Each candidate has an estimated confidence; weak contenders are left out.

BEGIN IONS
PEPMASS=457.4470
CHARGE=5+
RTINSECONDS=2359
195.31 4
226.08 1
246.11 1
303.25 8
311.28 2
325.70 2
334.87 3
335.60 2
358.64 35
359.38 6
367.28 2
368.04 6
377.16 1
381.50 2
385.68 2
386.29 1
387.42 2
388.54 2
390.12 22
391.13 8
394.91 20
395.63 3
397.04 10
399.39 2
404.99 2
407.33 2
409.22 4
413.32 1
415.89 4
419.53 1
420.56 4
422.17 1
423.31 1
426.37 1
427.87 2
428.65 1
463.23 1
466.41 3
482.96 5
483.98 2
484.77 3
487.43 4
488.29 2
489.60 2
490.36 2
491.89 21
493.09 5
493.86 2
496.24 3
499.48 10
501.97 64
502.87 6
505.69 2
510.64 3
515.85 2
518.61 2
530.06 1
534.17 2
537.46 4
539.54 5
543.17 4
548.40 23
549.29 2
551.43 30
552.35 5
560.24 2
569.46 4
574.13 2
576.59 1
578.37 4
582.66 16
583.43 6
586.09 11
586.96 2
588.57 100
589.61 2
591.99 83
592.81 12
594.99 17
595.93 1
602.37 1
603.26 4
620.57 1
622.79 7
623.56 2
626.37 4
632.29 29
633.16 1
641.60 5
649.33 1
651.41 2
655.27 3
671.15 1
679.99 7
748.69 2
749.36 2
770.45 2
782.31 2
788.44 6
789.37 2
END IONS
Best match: PQKVNIHGGAVSLGHPIGMSGAR (very high)
Modified residues: none
Chemical formula: C98H163N33O28S
Error: -3.5 ppm
Intensity explained: 61%
Protein: Acetyl-CoA acetyltransferase, mitochondrial (Acat1, Q8QZT1)
Location: 368-390
Organism: Mus musculus
Specificity: one end was not made by the enzyme
Order taken from the database: P1-A10, G14-H15, P16-I17, G21-R23
Fragment assignments: 588.57 -> b18+++, 591.99 -> y12++, 501.97 -> b10++, 551.43 -> b11++, 632.29 -> b19+++ or y13-H2O++, 548.40 -> y11++, 390.12 -> y4, 491.89 -> y10++, 394.91 -> y8++ or y12+++, 594.99 -> b12++, 586.09 -> b12-H2O++, 397.04 -> b12+++, 499.48 -> b15+++, 303.25 -> y3, 578.37 -> y6

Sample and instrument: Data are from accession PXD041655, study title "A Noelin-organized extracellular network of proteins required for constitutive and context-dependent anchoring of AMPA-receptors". Species listed for the study: Mus musculus and Rattus norvegicus. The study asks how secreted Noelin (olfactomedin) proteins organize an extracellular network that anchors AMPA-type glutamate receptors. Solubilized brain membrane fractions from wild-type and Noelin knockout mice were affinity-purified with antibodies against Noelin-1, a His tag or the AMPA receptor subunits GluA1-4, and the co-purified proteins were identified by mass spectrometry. The peptides result from digestion with trypsin. How were the ions fragmented? By CID. Low-resolution MS/MS; allow 0.5 m/z on fragment masses.